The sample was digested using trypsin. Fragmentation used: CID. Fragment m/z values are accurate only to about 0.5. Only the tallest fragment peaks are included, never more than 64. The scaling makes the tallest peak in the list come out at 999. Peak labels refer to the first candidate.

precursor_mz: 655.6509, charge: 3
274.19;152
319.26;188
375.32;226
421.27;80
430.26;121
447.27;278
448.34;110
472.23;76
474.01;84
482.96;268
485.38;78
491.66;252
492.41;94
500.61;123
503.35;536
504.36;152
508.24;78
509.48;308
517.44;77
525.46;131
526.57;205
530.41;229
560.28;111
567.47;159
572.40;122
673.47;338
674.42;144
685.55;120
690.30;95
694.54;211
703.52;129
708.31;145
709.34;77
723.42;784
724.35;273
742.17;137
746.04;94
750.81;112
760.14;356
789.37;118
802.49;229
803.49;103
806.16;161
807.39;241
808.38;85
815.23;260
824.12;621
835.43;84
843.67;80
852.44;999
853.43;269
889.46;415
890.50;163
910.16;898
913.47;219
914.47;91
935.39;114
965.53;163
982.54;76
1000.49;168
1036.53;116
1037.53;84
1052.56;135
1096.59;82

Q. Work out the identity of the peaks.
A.
y3+	319.26
y4-NH3+	430.26
y4+	447.27
y4+ isotope	448.34
y5+	560.28
b14-H2O++	694.54
b14++	703.52
y6+	723.42
y6+ isotope	724.35
y15++	742.17
b15++	760.14
b16++	824.12
y7-NH3+	835.43
y7+	852.44
y7+ isotope	853.43
b18++	910.16
b10+	913.47
b10+ isotope	914.47
y8+	965.53
b11-H2O+	982.54
b11+	1000.49
y9+	1052.56

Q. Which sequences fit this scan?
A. MTHISTGGGASLEYLQGDK - 99%

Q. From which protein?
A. Phosphoglycerate kinase (pgk, P62410, Bdellovibrio bacteriovorus), residues 371 to 389.

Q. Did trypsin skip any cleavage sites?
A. Missed sites: 0.

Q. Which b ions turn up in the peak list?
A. b10, b11, b14, b15, b16 and b18.